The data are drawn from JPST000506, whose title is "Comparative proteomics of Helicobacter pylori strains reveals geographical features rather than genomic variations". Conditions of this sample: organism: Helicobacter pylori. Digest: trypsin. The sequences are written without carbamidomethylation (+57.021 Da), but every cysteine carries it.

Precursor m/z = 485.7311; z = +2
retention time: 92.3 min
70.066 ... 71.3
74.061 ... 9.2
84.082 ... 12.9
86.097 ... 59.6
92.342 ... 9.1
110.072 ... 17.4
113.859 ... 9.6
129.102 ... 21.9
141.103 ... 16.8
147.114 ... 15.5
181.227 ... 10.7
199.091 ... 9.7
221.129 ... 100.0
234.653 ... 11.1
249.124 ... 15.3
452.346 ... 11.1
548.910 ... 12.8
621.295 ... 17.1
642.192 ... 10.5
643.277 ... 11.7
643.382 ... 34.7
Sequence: TFTPM[Oxidation]ETK 90%
Modified residues: oxidation on M5
Monoisotopic mass: 969.4477 Da
Explained intensity: 54%
Cleavages seen: 3 of 7
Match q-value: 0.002
Observed mass: 969.448 Da
Order not fixed by the main ion series: T1-F2, P4-T7
Peak annotations: Imm-P (70.066); a1 (74.061); Imm-K-NH3 (84.082); y1-H2O (129.102); y1 (147.114); a2 (221.129); b2 (249.124); y5 (621.295)